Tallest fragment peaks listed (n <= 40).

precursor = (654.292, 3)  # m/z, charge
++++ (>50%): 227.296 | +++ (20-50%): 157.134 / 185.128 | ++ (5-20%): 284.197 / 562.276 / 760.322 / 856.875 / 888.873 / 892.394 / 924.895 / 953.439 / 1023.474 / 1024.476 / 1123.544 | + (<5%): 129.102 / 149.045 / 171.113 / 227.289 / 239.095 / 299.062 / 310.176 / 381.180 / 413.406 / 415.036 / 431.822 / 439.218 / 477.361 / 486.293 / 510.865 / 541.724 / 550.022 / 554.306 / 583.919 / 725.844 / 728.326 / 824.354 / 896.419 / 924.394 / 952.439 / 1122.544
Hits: {"LAEQAERYDEM[Oxidation]VESM[Oxidation]K": 0.90}
PTMs: oxidation on M11 and oxidation on M15
Formula: C80H129N21O32S2
Calculated monoisotopic mass: 1959.8554 Da
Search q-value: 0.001
Order taken from the database: A5-E13, S14-K16
Fragment ions:
129.102,y1-H2O
157.134,a2
185.128,b2
381.180,y3
728.326,y12-CH4SO^2+
760.322,y12^2+
824.354,y13^2+
856.875,y14-CH4SO^2+
888.873,y14^2+
892.394,y15-CH4SO^2+
924.394,y15^2+
924.895,y15^2+ isotope
Probable second peptide in the scan: AIVAGDQNVEYK [z=2] - b3 284.197, y2 310.176, y3 439.218, y8 952.439, y9 1023.474, y10 1122.544

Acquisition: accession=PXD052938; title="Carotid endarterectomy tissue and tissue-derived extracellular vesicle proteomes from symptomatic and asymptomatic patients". The sample originates from Homo sapiens. The proteins had been digested by trypsin. Which instrument and fragmentation? Orbitrap Exploris 480 and HCD.